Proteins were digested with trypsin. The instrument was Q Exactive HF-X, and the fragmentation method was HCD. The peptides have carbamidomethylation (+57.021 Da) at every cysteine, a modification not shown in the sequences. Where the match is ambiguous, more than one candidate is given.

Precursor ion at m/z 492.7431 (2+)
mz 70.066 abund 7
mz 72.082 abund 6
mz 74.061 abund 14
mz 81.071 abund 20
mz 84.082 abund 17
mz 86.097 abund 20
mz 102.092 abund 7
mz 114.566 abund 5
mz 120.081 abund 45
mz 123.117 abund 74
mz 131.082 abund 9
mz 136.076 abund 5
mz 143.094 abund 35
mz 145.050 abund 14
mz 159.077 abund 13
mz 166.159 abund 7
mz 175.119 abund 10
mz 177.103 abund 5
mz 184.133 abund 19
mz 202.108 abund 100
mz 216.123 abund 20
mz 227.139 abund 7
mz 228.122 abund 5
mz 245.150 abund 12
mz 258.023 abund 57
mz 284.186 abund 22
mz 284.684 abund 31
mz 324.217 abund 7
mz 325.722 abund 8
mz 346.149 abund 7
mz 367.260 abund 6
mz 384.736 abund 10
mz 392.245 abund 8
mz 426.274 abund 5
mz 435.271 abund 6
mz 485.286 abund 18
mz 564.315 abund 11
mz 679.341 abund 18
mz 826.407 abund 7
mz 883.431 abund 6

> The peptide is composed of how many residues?
8 residues long.

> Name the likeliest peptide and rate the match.
  TGFDEFLR (0.99)

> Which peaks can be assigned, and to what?
74.06,a1
86.10,L/I immonium
120.08,F immonium
131.08,a2
159.08,b2
175.12,y1
435.27,y3
564.32,y4
679.34,y5
826.41,y6
883.43,y7

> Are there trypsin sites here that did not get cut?
No, none.

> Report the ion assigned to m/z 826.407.
It is y6 at m/z 826.407: the last 6 residues (FDEFLR), charge 1+.

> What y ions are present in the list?
y1, y3, y4, y5, y6 and y7.